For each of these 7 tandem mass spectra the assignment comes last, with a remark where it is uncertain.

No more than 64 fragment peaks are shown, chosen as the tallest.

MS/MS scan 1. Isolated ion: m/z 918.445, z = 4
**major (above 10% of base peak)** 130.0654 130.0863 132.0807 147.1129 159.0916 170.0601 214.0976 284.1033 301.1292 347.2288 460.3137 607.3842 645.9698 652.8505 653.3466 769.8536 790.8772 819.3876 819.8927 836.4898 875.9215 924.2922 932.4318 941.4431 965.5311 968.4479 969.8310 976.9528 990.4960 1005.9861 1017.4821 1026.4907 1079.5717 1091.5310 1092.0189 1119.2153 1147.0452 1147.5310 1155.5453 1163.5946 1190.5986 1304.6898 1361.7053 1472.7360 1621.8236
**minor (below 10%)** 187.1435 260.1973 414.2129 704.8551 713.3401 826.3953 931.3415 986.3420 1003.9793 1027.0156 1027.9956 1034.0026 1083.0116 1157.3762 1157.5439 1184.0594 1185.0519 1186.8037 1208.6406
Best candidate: WNLNN(+0.98)GVTLVARC(+57.02)EHDAVMQGPQNETQFLSIK (prob. 0.70); or WNLN(+0.98)NGVTLVARC(+57.02)EHDAVMQGPQNETQFLSIK (prob. 0.10)
The peaks do not settle the modification site.
Peak labels for the leading candidate: y1-NH3 at 130.09 | y1 at 147.11 | W immonium at 159.09 | y2 at 260.20 | b2-NH3 at 284.10 | b2 at 301.13 | y3 at 347.23 | b3 at 414.21 | y4 at 460.31 | y5 at 607.38 | y11++ at 652.85 | y11++ 13C at 653.35 | y7 at 836.49 | b16-NH3++ at 932.43 | y8 at 965.53 | b18-NH3++ at 1017.48 | y9 at 1079.57 | b19-NH3++ at 1083.01 | b20-NH3++ at 1147.05 | b20++ at 1155.55 | y20-H2O++ at 1157.54 | b21++ at 1184.06 | y10-NH3 at 1190.60 | y11 at 1304.69 | y12 at 1361.71 | y13-NH3 at 1472.74

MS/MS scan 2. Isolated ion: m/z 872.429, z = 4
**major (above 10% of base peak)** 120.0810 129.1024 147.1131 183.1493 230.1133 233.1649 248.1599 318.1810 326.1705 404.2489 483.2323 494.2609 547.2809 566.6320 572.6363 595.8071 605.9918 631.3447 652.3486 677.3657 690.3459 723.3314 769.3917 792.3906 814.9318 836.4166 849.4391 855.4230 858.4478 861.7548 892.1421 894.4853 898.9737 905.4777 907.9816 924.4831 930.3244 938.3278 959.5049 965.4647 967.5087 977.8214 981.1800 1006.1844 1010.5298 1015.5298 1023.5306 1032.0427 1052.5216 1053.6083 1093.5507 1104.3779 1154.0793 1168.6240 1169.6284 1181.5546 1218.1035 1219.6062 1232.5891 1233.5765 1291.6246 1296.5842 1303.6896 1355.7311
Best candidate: (+43.01)-WAREHLEKPIPIDSVFTQDEM(+15.99)IDC(+57.02)IGVTK (prob. 0.50)
Peak labels: F immonium at 120.08 | y1-H2O at 129.10 | y1 at 147.11 | internal TQ at 230.11 | y2 at 248.16 | internal PID at 326.17 | y4 at 404.25 | b7++ at 483.23 | b8++ at 547.28 | b14+++ at 572.64 | b9++ at 595.81 | b10++ at 652.35 | y6 at 677.37 | b5 at 723.33 | b19+++ at 769.39 | y7 at 792.39 | b13++ at 814.93 | b6 at 836.42 | b14-H2O++ at 849.44 | b14++ at 858.45 | b15-H2O++ at 898.97 | y8 at 905.48 | b15++ at 907.98 | b7 at 965.46 | b17-NH3++ at 1023.53 | b17++ at 1032.04 | y9 at 1052.52 | b8 at 1093.55 | y10 at 1181.55 | b20++ at 1218.10 | y11-CH4SO at 1232.59 | b21++ at 1291.62 | y11 at 1296.58 | b10 at 1303.69

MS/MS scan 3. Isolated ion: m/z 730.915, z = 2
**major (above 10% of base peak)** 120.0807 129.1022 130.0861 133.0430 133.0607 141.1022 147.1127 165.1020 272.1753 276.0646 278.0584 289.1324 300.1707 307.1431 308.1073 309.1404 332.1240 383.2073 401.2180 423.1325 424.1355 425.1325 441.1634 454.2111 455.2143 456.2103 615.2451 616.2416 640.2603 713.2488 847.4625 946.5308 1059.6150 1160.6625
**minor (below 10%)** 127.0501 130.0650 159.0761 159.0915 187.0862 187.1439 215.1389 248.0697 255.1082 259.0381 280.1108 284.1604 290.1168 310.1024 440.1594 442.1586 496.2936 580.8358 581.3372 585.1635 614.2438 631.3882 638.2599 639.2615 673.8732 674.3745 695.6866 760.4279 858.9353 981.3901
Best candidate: LWTLVSEQSRLK with an M+1 precursor (prob. 0.99)
Modified residues: none | Share of listed intensity explained: 29% | Bonds covered: 8 of 11
Peak labels: y1-H2O at 129.10 | y1-NH3 at 130.09 | y1 at 147.11 | W immonium at 159.09 | a2 at 272.18 | b2 at 300.17 | b3-H2O at 383.21 | b3 at 401.22 | b4-H2O at 496.29 | y10++ at 580.84 | y10++ 13C at 581.34 | y5 at 631.39 | y11++ at 673.87 | y11++ 13C at 674.37 | y6 at 760.43 | y7 at 847.46 | y8 at 946.53 | y9 at 1059.62 | y10 at 1160.66

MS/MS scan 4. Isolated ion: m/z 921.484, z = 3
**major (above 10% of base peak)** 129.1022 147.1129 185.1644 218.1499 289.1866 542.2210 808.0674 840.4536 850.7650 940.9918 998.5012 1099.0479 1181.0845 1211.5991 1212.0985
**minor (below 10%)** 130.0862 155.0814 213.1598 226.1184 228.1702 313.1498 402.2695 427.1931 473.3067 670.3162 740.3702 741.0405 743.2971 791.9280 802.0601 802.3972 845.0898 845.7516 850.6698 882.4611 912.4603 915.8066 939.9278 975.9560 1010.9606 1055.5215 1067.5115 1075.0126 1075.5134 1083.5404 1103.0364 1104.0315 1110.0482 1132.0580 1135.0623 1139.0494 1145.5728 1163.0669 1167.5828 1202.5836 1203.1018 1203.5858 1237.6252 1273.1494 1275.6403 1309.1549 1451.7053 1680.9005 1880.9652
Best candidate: LVKPGASNN(+0.98)GGSPPC(+57.02)VVRGGAGGAGAALAAK (prob. 0.98)
Modified residues: deamidation on N9 and carbamidomethylation on C15 | Share of listed intensity explained: 80% | Bonds covered: 15 of 30
Peak labels: y1-H2O at 129.10 | y1-NH3 at 130.09 | y1 at 147.11 | a2 at 185.16 | b2 at 213.16 | y2 at 218.15 | internal PGA at 226.12 | y3 at 289.19 | internal PGAS at 313.15 | y4 at 402.27 | internal PGASN at 427.19 | y5 at 473.31 | internal PGASNN(+0.98) at 542.22 | y18++ at 791.93 | y28+++ at 808.07 | y19++ at 840.45 | y29+++ at 850.77 | b9 at 882.46 | parent-NH3+++ at 915.81 | y22++ at 940.99 | y23++ at 998.50 | y24++ at 1055.52 | b12 at 1083.54 | y25++ at 1099.05 | b25++ at 1110.05 | b26++ at 1145.57 | y27++ at 1163.07 | b27++ at 1181.08 | y28-H2O++ at 1202.58 | y28++ at 1211.60 | y28++ 13C at 1212.10 | b28++ at 1237.63 | b29++ at 1273.15 | y29++ at 1275.64 | y22 at 1880.97

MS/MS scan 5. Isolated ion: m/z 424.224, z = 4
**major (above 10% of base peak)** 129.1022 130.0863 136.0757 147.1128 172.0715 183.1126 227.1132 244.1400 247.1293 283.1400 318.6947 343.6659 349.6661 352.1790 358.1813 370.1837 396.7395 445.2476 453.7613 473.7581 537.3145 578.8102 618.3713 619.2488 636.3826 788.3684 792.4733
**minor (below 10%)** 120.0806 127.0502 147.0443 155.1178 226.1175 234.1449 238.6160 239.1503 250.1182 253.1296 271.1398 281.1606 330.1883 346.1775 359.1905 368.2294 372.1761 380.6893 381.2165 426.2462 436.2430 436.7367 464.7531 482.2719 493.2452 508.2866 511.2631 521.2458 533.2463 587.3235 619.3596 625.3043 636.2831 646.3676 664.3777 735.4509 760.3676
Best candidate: SRNYD(-18.01)LGNGVVRFSK (prob. 0.70)
Peak labels: F immonium at 120.08 | y1-H2O at 129.10 | y1-NH3 at 130.09 | Y immonium at 136.08 | y1 at 147.11 | internal GN at 172.07 | b2-NH3 at 227.11 | y2 at 234.14 | b2 at 244.14 | internal NGV at 271.14 | y5++ at 318.69 | a3 at 330.19 | b3 at 358.18 | y6++ at 368.23 | y3 at 381.22 | y7++ at 396.74 | y8-NH3++ at 445.25 | y8++ at 453.76 | y9-NH3++ at 473.76 | y9++ at 482.27 | b4 at 521.25 | y4 at 537.31 | y11-NH3++ at 578.81 | y11++ at 587.32 | y5-H2O at 618.37 | y5-NH3 at 619.36 | y5 at 636.38 | y6 at 735.45 | b7 at 788.37 | y7 at 792.47

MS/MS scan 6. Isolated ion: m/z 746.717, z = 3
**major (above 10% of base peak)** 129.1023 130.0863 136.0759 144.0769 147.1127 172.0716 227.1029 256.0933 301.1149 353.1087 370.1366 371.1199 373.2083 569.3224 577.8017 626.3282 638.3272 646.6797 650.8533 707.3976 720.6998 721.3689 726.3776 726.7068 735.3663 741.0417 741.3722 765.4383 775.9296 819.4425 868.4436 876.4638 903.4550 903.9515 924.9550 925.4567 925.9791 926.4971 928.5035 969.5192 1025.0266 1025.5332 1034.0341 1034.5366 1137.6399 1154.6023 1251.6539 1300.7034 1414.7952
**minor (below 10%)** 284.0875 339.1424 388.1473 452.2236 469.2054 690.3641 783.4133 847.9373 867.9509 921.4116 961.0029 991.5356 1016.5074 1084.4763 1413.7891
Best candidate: (+43.01)-QESVNSHIYPAIRNVNPEK (prob. 0.85)
Modified residues: carbamylation on the N-terminus | Share of listed intensity explained: 65% | Bonds covered: 11 of 18
Peak labels: y1-H2O at 129.10 | y1-NH3 at 130.09 | Y immonium at 136.08 | a1 at 144.08 | y1 at 147.11 | b1 at 172.07 | internal PE at 227.10 | b2-NH3 at 284.09 | b2 at 301.11 | internal NSH at 339.14 | b3-H2O at 370.14 | b3-NH3 at 371.12 | y3 at 373.21 | b3 at 388.15 | internal NSHI at 452.22 | b4-H2O at 469.21 | y10++ at 569.32 | y17+++ at 646.68 | y11++ at 650.85 | y12++ at 707.40 | parent-NH3+++ at 741.04 | parent-NH3+++ 13C at 741.37 | y13++ at 775.93 | y14++ at 819.44 | y15-NH3++ at 867.95 | y15++ at 876.46 | b8-NH3 at 921.41 | b16-NH3++ at 924.96 | b16-NH3++ 13C at 925.46 | y17-NH3++ at 961.00 | y17++ at 969.52 | y18-H2O++ at 1025.03 | y18-H2O++ 13C at 1025.53 | y18++ at 1034.03 | y18++ 13C at 1034.54 | b9-NH3 at 1084.48 | y10 at 1137.64 | y11 at 1300.70 | y12 at 1413.79 | y12 13C at 1414.80

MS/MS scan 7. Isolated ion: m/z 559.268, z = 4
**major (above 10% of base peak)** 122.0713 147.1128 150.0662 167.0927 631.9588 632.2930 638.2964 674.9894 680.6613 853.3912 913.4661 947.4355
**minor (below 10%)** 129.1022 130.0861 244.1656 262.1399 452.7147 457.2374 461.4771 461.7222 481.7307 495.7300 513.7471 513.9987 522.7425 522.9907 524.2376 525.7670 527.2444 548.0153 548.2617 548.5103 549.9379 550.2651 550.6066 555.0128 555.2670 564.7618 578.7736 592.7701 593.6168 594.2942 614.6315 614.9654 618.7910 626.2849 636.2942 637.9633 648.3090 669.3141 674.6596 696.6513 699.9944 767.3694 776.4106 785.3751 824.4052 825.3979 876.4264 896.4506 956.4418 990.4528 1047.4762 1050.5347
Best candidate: (+57.02)-HPGGRGNAGGEHHHRINMDK (prob. 0.25); or H(+57.02)PGGRGNAGGEHHHRINMDK (prob. 0.05)
The peaks do not settle the modification site.
Peak labels for the leading candidate: y1-H2O at 129.10 | y1-NH3 at 130.09 | y1 at 147.11 | a1 at 167.09 | y2 at 262.14 | y7++ at 457.24 | b11++ at 524.24 | y8++ at 525.77 | parent-NH3++++ at 555.01 | parent-NH3++++ 13C at 555.27 | b12++ at 592.77 | y9++ at 594.29 | b17+++ at 614.63 | b17+++ 13C at 614.97 | y18+++ at 648.31 | y19+++ at 680.66 | b19+++ at 696.65 | y6 at 776.41 | y7-NH3 at 896.45 | y7 at 913.47 | b11 at 1047.48 | y8 at 1050.53

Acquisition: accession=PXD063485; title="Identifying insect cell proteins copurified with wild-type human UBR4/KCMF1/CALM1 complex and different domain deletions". Sample species: Trichoplusia ni. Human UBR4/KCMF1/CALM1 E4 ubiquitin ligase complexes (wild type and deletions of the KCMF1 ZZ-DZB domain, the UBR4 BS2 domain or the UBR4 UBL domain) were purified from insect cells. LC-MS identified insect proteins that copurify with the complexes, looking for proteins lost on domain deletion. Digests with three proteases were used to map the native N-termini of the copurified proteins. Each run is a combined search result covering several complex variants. Conditions of this sample: strain: High Five cells; material: purified recombinant human UBR4/KCMF1/CALM1 complex with copurified insect proteins; extract: HisTrap affinity and size-exclusion purification. The digest was prepared with trypsin. Instrument = Orbitrap Exploris 480; fragmentation = HCD.